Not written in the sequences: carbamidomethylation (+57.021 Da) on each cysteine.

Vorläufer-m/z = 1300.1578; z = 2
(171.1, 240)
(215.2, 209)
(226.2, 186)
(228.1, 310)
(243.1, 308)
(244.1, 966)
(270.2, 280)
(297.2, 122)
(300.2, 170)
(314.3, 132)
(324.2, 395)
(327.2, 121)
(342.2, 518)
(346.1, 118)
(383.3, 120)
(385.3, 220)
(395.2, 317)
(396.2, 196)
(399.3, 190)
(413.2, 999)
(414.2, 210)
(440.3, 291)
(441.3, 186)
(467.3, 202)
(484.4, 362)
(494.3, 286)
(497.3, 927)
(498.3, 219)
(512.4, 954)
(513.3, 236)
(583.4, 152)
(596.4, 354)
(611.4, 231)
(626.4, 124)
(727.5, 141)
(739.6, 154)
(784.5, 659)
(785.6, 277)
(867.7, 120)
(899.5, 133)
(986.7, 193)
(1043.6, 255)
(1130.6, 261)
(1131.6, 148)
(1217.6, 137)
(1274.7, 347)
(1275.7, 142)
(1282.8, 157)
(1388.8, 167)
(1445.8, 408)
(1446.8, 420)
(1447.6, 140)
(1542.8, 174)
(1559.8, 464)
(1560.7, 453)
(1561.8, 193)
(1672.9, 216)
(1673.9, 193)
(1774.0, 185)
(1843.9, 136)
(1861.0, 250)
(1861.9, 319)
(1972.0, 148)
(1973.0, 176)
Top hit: ELVAVVQSTLNGNGSSGSDGMVGPVPK (confidence 0.99)
Elemental formula: C109H183N31O40S | Backbone bonds with an ion: 23 of 26 | Protein match: Prokaryotic-type class I peptide chain release factors domain-containing protein (Tb10.70.7440, Q38CG3) | Order taken from the database: E1-L2, P24-V25, P26-K27
Interpreted peaks:
b4: 413.2
y2: 244.1
b5: 512.4
y5: 497.3
y8: 784.5
b3: 342.2
y17: 1559.8
y17 13C: 1560.7
y16 13C: 1446.8
y16: 1445.8
b3-H2O: 324.2
a5: 484.4
y6: 596.4
y14: 1274.7
y20 13C: 1861.9
b4-H2O: 395.2
b2: 243.1
y4: 440.3
b5-H2O: 494.3
y8 13C: 785.6
y12: 1130.6
y11: 1043.6
y20: 1861.0
b5 13C: 513.3
b6: 611.4
a4: 385.3
y5 13C: 498.3
y18: 1672.9
b4 13C: 414.2
a2: 215.2
y18 13C: 1673.9
y10: 986.7
y2-H2O: 226.2
y19: 1774.0
y21-NH3 13C: 1973.0
y17-NH3: 1542.8
y15: 1388.8
b7: 739.6
a6: 583.4
y12 13C: 1131.6
y21-NH3: 1972.0
y14 13C: 1275.7
y7: 727.5
y13: 1217.6
y20-NH3: 1843.9
y9: 899.5
a3: 314.3

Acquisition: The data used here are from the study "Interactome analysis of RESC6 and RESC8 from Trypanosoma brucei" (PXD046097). The sample originates from Trypanosoma brucei. Biotin labelling (100 µM, 20 min), mitochondrial isolation, streptavidin bead pulldown, SDS-aided on-bead precipitation and trypsin digestion; nano-LC on a 65 cm CSH C18 column, Orbitrap Fusion Lumos, DDA with HCD and ion trap MS2. Sample details: strain: procyclic form 29-13; material: mitochondrial extract; extract: streptavidin pulldown of biotinylated proteins; genotype: RESC6-TurboID, RESC14 RNAi. Digestion: trypsin. MS2 spectra: HCD, acquired on Orbitrap Fusion Lumos. Expect fragment mass errors of up to 0.5 m/z.